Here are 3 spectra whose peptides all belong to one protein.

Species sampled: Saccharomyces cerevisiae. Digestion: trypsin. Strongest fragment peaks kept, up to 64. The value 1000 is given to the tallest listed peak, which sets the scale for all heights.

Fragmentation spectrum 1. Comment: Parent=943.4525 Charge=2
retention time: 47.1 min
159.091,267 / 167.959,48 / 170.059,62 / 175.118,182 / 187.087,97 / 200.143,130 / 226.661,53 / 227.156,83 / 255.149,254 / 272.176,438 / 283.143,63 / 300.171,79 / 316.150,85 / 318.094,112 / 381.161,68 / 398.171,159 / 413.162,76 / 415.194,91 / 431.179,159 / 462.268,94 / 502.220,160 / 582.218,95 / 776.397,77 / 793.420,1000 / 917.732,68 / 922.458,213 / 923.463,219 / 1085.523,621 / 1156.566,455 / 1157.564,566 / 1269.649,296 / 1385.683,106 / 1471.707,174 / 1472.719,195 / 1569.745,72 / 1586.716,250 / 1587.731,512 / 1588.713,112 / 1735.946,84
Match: WLDSDLAYEPSFSTVR [confident]
Ion assignments: immonium W = 159.09 | y1+ = 175.12 | a2+ = 272.18 | b2+ = 300.17 | int. LDS = 316.15 | int. DSD = 318.09 | b3+ = 415.19 | int. LDSD = 431.18 | y4+ = 462.27 | b4+ = 502.22 | y7-NH3+ = 776.40 | y7+ = 793.42 | y8+ = 922.46 | y8+ isotope = 923.46 | y9+ = 1085.52 | y10+ = 1156.57 | y10+ isotope = 1157.56 | y11+ = 1269.65 | y13+ = 1471.71 | y13+ isotope = 1472.72 | y14+ = 1586.72

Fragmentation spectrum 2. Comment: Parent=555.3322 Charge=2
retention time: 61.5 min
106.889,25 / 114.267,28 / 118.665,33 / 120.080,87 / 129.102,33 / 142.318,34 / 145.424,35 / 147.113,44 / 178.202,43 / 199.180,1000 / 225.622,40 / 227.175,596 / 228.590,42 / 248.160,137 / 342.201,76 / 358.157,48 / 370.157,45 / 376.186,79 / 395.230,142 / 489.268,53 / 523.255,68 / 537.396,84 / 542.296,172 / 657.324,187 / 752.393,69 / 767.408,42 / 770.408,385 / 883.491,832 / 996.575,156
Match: LLLLDFFTK [confident]
Ion assignments: immonium F = 120.08 | y1-H2O+ = 129.10 | y1+ = 147.11 | a2+ = 199.18 | b2+ = 227.18 | y2+ = 248.16 | int. LLD = 342.20 | int. LDF = 376.19 | y3+ = 395.23 | int. LLDF = 489.27 | int. LDFF = 523.26 | y4+ = 542.30 | y5+ = 657.32 | y6-H2O+ = 752.39 | y6+ = 770.41 | y7+ = 883.49 | y8+ = 996.58

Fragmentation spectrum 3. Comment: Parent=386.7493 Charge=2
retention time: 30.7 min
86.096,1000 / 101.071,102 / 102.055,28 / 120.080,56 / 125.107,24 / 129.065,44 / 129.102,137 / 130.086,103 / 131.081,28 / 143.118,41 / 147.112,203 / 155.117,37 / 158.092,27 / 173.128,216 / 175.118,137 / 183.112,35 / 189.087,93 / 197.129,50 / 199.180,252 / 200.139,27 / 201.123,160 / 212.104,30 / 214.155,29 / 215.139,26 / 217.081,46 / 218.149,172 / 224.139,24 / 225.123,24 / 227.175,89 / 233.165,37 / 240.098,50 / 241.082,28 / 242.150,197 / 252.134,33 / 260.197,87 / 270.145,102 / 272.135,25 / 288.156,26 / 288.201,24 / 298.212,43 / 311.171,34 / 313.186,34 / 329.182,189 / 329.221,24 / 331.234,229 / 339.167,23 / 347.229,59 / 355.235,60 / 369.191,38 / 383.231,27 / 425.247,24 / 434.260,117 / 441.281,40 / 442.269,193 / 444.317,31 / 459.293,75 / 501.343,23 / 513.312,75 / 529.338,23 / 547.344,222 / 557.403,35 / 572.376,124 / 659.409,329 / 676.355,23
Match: LSLQLAK [confident]
Ion assignments: immonium L/I = 86.10 | immonium Q = 101.07 | y1-H2O+ = 129.10 | y1-NH3+ = 130.09 | y1+ = 147.11 | a2+ = 173.13 | b2-H2O+ = 183.11 | y2-H2O+ = 200.14 | b2+ = 201.12 | int. LQ-CO = 214.16 | y2+ = 218.15 | int. LQ = 242.15 | int. SLQ-H2O = 311.17 | int. QLA = 313.19 | int. SLQ = 329.18 | y3+ = 331.23 | int. LQL = 355.24 | y4-H2O+ = 441.28 | b4+ = 442.27 | y4+ = 459.29 | y5+ = 572.38 | y6+ = 659.41

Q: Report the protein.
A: E3 ubiquitin-protein ligase listerin (RKR1, Q04781).